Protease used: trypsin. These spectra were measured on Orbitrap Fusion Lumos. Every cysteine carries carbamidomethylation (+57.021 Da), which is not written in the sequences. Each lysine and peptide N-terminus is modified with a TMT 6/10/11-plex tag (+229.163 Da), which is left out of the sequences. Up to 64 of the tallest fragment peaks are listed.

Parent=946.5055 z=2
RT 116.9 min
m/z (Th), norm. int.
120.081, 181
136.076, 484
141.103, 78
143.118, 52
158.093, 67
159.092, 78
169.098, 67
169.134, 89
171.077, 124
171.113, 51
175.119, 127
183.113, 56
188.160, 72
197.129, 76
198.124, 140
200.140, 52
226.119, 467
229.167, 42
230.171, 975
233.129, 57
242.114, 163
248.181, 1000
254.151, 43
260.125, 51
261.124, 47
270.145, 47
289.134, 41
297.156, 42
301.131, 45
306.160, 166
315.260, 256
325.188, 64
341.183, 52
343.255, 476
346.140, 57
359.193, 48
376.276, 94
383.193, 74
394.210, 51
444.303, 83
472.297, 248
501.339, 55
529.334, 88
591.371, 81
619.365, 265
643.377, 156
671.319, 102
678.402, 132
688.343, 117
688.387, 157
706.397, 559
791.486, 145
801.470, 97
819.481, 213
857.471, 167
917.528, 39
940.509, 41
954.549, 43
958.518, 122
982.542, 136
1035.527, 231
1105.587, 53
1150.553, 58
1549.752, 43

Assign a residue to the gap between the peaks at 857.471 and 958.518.
A residue mass of 101.048, that of threonine (T), matches the observed gap of 101.047.

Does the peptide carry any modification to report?
Negative.

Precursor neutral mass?
1890.996 Da, i.e. (m/z − 1.00728) × 2.

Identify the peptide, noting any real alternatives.
LWNVDTFVPVGEMR
P(correct): 0.99
Alternatives: none in contention

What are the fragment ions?
230.171 intact tag
343.255 b1
315.260 a1
1035.527 y9
120.081 imm F
857.471 b5
306.160 y2
643.377 b3
175.119 y1
958.518 b6
688.343 y6
671.319 y6-NH3
529.334 b2
159.092 imm W
383.193 int PVGE
158.093 y1-NH3
1150.553 y10
501.339 a2
1105.587 b7
394.210 y7++
254.151 int PVG
1549.752 y13
940.509 b6-H2O
289.134 y2-NH3

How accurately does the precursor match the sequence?
Calculated m/z: 946.5005; error: +5.3 ppm.

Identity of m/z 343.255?
What appears at m/z 343.255 is b1, namely the first residue (L), charge 1+.

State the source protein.
Kinesin-like protein KIF21A (Kif21a, Q9QXL2), residues 1608 to 1621.